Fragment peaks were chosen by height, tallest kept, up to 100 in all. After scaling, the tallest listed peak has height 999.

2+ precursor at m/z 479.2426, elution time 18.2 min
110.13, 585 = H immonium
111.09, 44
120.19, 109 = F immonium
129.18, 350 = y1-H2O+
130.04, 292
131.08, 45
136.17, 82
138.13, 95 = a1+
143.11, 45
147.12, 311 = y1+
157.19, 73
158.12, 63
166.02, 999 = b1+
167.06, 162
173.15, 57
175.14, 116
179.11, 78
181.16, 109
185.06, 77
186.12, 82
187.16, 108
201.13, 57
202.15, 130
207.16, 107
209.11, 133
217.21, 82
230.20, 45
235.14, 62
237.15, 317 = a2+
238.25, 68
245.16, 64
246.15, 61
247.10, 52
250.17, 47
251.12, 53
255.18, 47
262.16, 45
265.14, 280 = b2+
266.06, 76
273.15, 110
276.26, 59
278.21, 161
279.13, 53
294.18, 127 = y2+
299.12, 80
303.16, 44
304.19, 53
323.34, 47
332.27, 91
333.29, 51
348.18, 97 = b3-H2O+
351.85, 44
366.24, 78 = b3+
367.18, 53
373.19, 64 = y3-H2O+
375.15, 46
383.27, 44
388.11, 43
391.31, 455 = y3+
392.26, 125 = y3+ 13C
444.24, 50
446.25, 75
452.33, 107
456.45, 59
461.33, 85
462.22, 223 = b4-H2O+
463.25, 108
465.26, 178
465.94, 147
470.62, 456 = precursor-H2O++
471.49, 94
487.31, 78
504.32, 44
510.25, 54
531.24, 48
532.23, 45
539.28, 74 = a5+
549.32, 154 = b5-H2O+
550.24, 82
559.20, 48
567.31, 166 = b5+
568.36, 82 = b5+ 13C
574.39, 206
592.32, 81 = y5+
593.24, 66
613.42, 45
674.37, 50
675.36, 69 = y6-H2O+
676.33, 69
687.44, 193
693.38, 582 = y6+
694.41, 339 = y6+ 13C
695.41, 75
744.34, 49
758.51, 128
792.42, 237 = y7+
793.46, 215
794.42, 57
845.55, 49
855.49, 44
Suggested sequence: (+27.99)-HVTNSPFK
Certainty: strong, 90%
Modified residues: formylation on the N-terminus
Elemental formula: C43H64N12O13
Calculated monoisotopic mass: 956.4716 Da
Precursor mass error: -1.0 ppm
Share of listed intensity explained: 51%
Bond coverage: 6 of 7
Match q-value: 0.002
From protein: Filamin-C (FLNC, Q14315)
Neutral mass: 956.471 Da
Order taken from the database: N4-S5

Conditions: Sample source (organism): Homo sapiens. Recorded for this sample: material: skeletal muscle biopsy; clinical group: healthy (no neuromuscular disorder); extract: whole tissue protein lysate, tryptic digest. Peptides were produced with trypsin as the protease. These are HCD spectra acquired on Orbitrap Fusion Lumos. Fragment m/z values are accurate only to about 0.5.